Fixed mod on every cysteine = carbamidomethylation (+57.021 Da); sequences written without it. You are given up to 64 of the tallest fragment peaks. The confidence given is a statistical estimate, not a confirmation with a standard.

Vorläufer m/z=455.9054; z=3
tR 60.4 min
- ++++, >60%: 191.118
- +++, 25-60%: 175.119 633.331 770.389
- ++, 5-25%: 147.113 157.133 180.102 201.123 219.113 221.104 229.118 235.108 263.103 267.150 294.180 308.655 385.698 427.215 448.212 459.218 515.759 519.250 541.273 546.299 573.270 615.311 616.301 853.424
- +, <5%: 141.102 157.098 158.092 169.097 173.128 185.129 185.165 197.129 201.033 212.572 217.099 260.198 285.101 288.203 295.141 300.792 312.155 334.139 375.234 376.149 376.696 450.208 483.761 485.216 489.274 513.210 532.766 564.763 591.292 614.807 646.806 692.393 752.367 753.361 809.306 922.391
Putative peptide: ALPSQHEDDILK
Conf.: 85%
Formula: C59H96N16O21
Calculated mass: 1364.6936 Da
Precursor error: +0.6 ppm
Matched intensity: 6%
Bonds covered: 3 of 11
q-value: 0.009
From protein: Cytochrome P450 4F4 (Cyp4f4, P51869)
Protein positions: 277-288
Neutral mass: 1364.694 Da
Matched peaks: 147.11 y1, 157.13 a2, 185.13 b2, 260.20 y2, 591.29 y10²⁺
Likely co-fragmented peptide: AFDLM[Oxidation]HSGNSIR (3+), giving 175.12 y1, 219.11 b2, 288.20 y2, 334.14 b3, 375.23 y3, 546.30 y5, 633.33 y6, 770.39 y7

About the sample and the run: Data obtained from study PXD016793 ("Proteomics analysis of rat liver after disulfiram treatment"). The biological source of the sample is Rattus norvegicus. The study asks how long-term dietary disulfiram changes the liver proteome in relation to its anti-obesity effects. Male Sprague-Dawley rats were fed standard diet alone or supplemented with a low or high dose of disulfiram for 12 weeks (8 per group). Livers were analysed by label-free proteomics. Sample details: strain: Sprague-Dawley; material: liver; treatment: none (standard diet alone); dose: 0 mg/kg body weight; medium: standard diet; time: 12 weeks. Cleaved with trypsin. Peptides were fragmented with HCD and the spectra were recorded on Q Exactive.